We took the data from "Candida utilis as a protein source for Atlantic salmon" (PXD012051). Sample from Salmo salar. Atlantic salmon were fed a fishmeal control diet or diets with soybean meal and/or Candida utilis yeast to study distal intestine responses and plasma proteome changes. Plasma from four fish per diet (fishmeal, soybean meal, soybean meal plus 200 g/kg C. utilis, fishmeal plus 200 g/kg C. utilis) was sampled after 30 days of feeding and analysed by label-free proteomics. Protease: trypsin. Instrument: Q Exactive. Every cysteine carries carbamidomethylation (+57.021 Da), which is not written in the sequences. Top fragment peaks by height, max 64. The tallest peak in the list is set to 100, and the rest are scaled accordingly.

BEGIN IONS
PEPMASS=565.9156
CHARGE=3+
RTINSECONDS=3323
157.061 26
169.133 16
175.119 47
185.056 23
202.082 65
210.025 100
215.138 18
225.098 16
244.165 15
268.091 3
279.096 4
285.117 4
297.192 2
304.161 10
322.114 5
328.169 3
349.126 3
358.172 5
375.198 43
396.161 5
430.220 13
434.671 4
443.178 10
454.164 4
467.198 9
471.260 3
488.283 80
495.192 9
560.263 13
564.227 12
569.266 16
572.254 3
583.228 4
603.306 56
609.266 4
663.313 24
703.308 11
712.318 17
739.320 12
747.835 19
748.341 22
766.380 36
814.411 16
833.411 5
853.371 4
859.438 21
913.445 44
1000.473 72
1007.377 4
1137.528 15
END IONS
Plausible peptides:
1. SNAGNDHSFYDLAER - almost certain
Mods: none
Monoisotopic mass: 1694.7285 Da
Matched intensity: 65%
Source protein: Fibrinogen alpha chain (LOC106578169, A0A1S3N9Y0)
Position in protein: 116-130
Marked peaks:
  175.119 y1+
  185.056 b2-NH3+
  202.082 b2+
  225.098 int(HS)
  279.096 int(YD)
  304.161 y2+
  358.172 y3-NH3+
  375.198 y3+
  471.260 y4-NH3+
  488.283 y4+
  560.263 y9-H2O++
  569.266 y9++
  603.306 y5+
  703.308 y12-H2O++
  712.318 y12++
  739.320 y13-NH3++
  747.835 y13++
  748.341 y13++ 13C
  766.380 y6+
  913.445 y7+
  1000.473 y8+
  1137.528 y9+